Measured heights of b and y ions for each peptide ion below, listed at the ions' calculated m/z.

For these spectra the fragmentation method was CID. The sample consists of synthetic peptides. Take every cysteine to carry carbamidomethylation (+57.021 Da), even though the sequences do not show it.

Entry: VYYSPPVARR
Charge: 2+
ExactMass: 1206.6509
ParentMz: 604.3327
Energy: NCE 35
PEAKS
175.12 <12%> y1
263.14 <54%> b2
299.69 <21%> y5++
331.22 <3%> y2
348.22 <100%> y6++
391.74 <44%> y7++
402.26 <9%> y3
426.20 <22%> b3
473.27 <79%> y8++
501.33 <7%> y4
513.23 <13%> b4
517.28 <9%> b9++
554.80 <43%> y9++
598.38 <12%> y5
695.43 <78%> y6
707.34 <1%> b6
782.46 <29%> y7
806.41 <3%> b7
877.45 <1%> b8
945.53 <19%> y8
1033.55 <37%> b9
1108.59 <1%> y9

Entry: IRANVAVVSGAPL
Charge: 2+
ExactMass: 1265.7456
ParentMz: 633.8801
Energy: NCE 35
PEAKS
229.15 <43%> y2
300.19 <1%> y3
357.21 <1%> y4
444.25 <10%> y5
484.29 <3%> b10++
519.81 <16%> b11++
543.31 <12%> y6
554.34 <3%> b5
568.33 <3%> b12++
625.38 <4%> b6
713.42 <2%> y8
724.45 <16%> b7
823.51 <23%> b8
910.55 <6%> b9
967.57 <3%> b10
1038.61 <100%> b11

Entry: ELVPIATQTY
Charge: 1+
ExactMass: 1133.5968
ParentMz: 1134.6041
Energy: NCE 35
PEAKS
411.19 <2%> y3
512.24 <3%> y4
552.34 <3%> b5
583.27 <4%> y5
623.38 <10%> b6
696.36 <1%> y6
724.42 <7%> b7
793.41 <100%> y7
852.48 <16%> b8
892.48 <11%> y8
953.53 <24%> b9

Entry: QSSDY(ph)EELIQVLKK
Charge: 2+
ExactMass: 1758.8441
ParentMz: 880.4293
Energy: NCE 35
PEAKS
275.21 <7%> y2
303.13 <1%> b3
388.29 <18%> y3
418.16 <5%> b4
421.30 <2%> y7++
485.82 <4%> y8++
487.36 <23%> y4
550.34 <1%> y9++
615.42 <100%> y5
661.19 <11%> b5
671.85 <29%> y10++
728.50 <43%> y6
729.37 <26%> y11++
772.88 <78%> y12++
790.23 <9%> b6
807.38 <32%> b13++
816.40 <45%> y13++
841.59 <45%> y7
919.27 <6%> b7
970.63 <16%> y8
1032.36 <7%> b8
1099.67 <11%> y9
1145.44 <14%> b9
1273.50 <3%> b10
1342.70 <10%> y10
1372.57 <2%> b11
1457.73 <3%> y11
1485.65 <4%> b12
1544.76 <1%> y12
1613.75 <5%> b13
1631.79 <2%> y13

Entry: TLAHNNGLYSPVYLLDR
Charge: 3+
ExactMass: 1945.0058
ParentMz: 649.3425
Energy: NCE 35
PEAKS
290.15 <7%> y2
340.19 <2%> y5++
354.67 <2%> b7++
389.73 <1%> y6++
403.23 <19%> y3
411.22 <12%> b8++
423.24 <1%> b4
438.25 <99%> y7++
481.77 <42%> y8++
492.75 <10%> b9++
516.31 <16%> y4
536.26 <59%> b10++
537.28 <2%> b5
563.30 <37%> y9++
584.79 <8%> b11++
619.84 <5%> y10++
634.33 <27%> b12++
679.38 <36%> y5
708.34 <8%> b7
715.86 <15%> b13++
772.40 <19%> b14++
778.45 <14%> y6
821.43 <45%> b8
828.94 <17%> b15++
866.44 <6%> y15++
875.50 <100%> y7
886.45 <2%> b16++
962.53 <34%> y8
984.49 <22%> b9
1071.52 <32%> b10
1125.59 <22%> y9
1267.64 <1%> b12

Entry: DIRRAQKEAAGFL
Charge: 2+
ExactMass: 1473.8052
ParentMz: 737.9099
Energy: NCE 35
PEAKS
432.23 <1%> y8++
434.76 <2%> b7++
499.28 <5%> b8++
534.80 <1%> b9++
541.32 <3%> b4
570.32 <2%> b10++
598.83 <3%> b11++
607.31 <5%> y6
612.36 <4%> b5
623.85 <13%> y11++
672.36 <30%> b12++
680.40 <100%> y12++
863.46 <2%> y8
1090.60 <2%> y10

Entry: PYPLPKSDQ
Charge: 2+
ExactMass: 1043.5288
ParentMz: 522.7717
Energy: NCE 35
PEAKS
261.12 <30%> b2
262.10 <4%> y2
358.18 <1%> b3
392.71 <16%> y7++
449.74 <5%> b8++
471.26 <4%> b4
474.25 <5%> y8++
574.28 <12%> y5
687.37 <2%> y6
783.44 <2%> b7
784.42 <100%> y7
898.47 <3%> b8

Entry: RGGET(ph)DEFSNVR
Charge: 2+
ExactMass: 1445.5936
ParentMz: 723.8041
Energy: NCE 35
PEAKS
214.13 <12%> b2
274.19 <8%> y2
376.19 <1%> y6++
388.23 <6%> y3
400.19 <22%> b4
433.70 <2%> y7++
475.26 <21%> y4
486.68 <2%> b8++
524.21 <5%> y8++
530.19 <1%> b9++
581.21 <13%> b5
587.21 <4%> b10++
588.73 <7%> y9++
617.24 <7%> y10++
622.33 <57%> y5
636.75 <6%> b11++
645.75 <6%> y11++
696.23 <55%> b6
751.37 <79%> y6
825.28 <18%> b7
866.40 <100%> y7
972.35 <18%> b8
1047.41 <5%> y8
1173.42 <5%> b10
1176.46 <5%> y9
1233.48 <29%> y10
1272.49 <11%> b11
1290.50 <3%> y11

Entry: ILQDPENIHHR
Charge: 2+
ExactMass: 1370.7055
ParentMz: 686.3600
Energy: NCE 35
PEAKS
227.18 <6%> b2
312.18 <10%> y2
355.23 <4%> b3
449.24 <15%> y3
451.73 <24%> y7++
470.26 <25%> b4
509.25 <3%> y8++
562.32 <4%> y4
567.31 <1%> b5
573.28 <15%> y9++
629.82 <13%> y10++
676.36 <9%> y5
805.41 <1%> y6
810.40 <2%> b7
902.46 <100%> y7
923.48 <8%> b8
1017.49 <18%> y8
1060.54 <12%> b9
1145.54 <5%> y9
1197.60 <8%> b10

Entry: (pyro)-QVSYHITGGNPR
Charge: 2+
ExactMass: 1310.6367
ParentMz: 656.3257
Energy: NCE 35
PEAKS
272.17 <5%> y2
301.16 <1%> y6++
386.21 <2%> y3
426.23 <18%> y8++
443.24 <6%> y4
500.26 <33%> y5
507.76 <5%> y9++
551.28 <5%> y10++
598.26 <62%> b5
601.31 <100%> y6
711.35 <36%> b6
714.39 <57%> y7
812.39 <13%> b7
851.45 <21%> y8
869.42 <3%> b8
926.44 <2%> b9
1040.48 <11%> b10

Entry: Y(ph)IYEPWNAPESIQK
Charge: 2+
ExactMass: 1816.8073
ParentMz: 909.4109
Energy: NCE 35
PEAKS
357.12 <6%> b2
475.29 <4%> y4
520.18 <10%> b3
585.30 <12%> y10++
604.33 <1%> y5
649.23 <22%> b4
701.38 <29%> y6
731.35 <13%> y12++
772.42 <13%> y7
886.46 <7%> y8
932.36 <3%> b6
1046.40 <6%> b7
1072.54 <3%> y9
1117.44 <21%> b8
1169.59 <100%> y10
1298.64 <14%> y11
1343.53 <2%> b10
1461.70 <2%> y12
1543.65 <3%> b12
1671.71 <2%> b13

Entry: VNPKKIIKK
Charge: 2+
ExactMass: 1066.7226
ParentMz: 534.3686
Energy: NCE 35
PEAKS
214.12 <18%> b2
275.21 <5%> y2
388.29 <5%> y3
427.81 <100%> y7++
439.27 <2%> b4
461.32 <66%> b8++
484.83 <12%> y8++
501.38 <65%> y4
567.36 <3%> b5
629.47 <12%> y5
680.45 <6%> b6
757.57 <3%> y6
793.53 <15%> b7
854.62 <55%> y7
921.62 <15%> b8

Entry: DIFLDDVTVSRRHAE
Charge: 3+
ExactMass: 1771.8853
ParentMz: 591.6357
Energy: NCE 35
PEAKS
229.12 <4%> b2
376.19 <2%> b3
527.79 <2%> y9++
642.82 <7%> y11++
699.36 <10%> y12++
772.89 <100%> y13++